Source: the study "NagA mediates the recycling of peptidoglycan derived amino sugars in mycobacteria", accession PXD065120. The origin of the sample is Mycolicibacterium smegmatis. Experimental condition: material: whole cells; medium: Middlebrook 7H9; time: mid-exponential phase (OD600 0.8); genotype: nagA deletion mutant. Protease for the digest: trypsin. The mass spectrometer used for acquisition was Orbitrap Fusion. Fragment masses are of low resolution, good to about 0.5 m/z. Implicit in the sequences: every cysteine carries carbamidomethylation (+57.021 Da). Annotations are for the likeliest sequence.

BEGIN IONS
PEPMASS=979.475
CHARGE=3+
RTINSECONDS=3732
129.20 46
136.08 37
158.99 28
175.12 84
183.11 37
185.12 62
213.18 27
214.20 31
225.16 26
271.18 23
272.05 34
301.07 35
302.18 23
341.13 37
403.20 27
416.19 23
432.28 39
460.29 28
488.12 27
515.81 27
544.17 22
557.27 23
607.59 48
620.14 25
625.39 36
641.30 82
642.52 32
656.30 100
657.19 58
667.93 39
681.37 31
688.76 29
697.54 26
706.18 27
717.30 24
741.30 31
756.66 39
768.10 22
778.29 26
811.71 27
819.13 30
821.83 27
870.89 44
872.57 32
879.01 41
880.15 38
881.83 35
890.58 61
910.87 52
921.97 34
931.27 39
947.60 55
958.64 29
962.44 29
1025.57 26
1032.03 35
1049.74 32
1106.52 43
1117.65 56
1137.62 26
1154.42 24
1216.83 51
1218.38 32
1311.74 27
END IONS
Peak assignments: y(1) (175.12); y(6) (756.66); y(8)^2 (515.81); y(9) (1117.65); y(11) (1311.74); y(14)^2 (819.13); y(21)^2 (1216.83); y(21)^3 (811.71); b(17)^2 (910.87); b(5)-17 (488.12); immonium Y (136.08)
ID: GFGENPVAIYHDPDLPPSHHYLAAYR (prob. 90%)
Modified residues: none; Elemental formula: C136H190N36O38; Calculated mass: 2935.4042 Da; Share of listed intensity explained: 19%; Bond coverage: 7 of 25; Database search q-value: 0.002; Neutral mass: 2935.403 Da; Order not fixed by the main ion series: G1-N5, P6-D12, P13-L15, Y21-Y25